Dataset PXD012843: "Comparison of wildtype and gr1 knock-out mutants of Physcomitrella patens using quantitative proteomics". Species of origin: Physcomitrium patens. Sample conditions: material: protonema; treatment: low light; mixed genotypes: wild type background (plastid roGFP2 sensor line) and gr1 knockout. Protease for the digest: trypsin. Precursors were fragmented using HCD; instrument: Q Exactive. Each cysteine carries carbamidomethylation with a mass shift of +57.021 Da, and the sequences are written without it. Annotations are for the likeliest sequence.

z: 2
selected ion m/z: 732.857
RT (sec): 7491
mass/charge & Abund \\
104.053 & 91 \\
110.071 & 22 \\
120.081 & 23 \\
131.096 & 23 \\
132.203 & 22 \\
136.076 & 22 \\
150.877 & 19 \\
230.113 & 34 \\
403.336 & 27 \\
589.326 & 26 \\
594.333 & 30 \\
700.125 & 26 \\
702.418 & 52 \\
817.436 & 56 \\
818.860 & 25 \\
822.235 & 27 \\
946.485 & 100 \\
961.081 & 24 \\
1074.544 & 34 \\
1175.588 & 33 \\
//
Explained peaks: 589.326 = y5, 702.418 = y6 +L, 817.436 = y7 +D, 946.485 = y8 +E, 1074.544 = y9 +Q, 1175.588 = y10 +T, 230.113 = internal TQ, 104.053 = M immonium
Sequence: ASMTQEDLAELTR
Certainty: 0.99
Formula: C59H101N17O24S
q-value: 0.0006
From protein: Peptidase M16C associated domain-containing protein (LOC112282483, A0A2K1KI97)
Taxon: Physcomitrium patens
Order not shown by the fragments: A1-M3, A9-R13